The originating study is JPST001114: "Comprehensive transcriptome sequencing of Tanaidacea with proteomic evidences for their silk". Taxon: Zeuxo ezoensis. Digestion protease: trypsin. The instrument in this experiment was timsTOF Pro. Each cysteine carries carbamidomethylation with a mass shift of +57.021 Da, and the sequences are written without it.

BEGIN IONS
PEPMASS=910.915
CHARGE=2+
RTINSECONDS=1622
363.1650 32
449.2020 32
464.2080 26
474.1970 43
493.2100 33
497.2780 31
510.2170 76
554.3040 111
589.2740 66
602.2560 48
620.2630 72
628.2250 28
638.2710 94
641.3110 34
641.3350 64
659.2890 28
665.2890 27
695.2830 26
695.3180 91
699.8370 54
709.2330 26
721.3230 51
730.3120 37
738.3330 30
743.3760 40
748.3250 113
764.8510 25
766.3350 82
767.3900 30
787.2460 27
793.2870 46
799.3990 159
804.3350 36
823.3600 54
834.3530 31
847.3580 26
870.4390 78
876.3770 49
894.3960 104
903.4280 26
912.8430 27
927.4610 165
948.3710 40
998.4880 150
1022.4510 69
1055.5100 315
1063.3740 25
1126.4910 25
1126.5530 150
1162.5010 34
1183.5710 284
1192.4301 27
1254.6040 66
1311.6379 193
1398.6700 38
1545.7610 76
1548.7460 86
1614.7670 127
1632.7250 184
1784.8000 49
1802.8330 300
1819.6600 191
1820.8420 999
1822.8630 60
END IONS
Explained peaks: 497.2780: y5; 554.3040: y6; 641.3350: y7; 799.3990: y9; 870.4390: y10; 927.4610: y11; 998.4880: y12; 1055.5100: y13; 1126.5530: y14; 1183.5710: y15; 1254.6040: y16; 1311.6379: y17; 1398.6700: y18; 699.8370: y18++; 1545.7610: y19; 510.2170: b5; 638.2710: b7; 766.3350: b9; 823.3600: b10; 894.3960: b11; 1022.4510: b13; 764.8510: y19-NH3++; 1614.7670: y20-H2O; 620.2630: b7-H2O; 748.3250: b9-H2O; 876.3770: b11-H2O; 1162.5010: b15-H2O; 1820.8420: parent; 363.1650: int(FSGA)
Top candidate: TSSFSGAGAGAGAGTSGPAGPR [99%]
Formula: C74H117N25O29; Calculated monoisotopic mass: 1819.8449 Da; Explained intensity: 67%; Cleavages seen: 14 of 21; Protein match: Fibroin 1 (A0A8K1W2I3); Specificity: one end was not made by the enzyme; Order taken from the database: T1-S3, G14-T15, P18-R22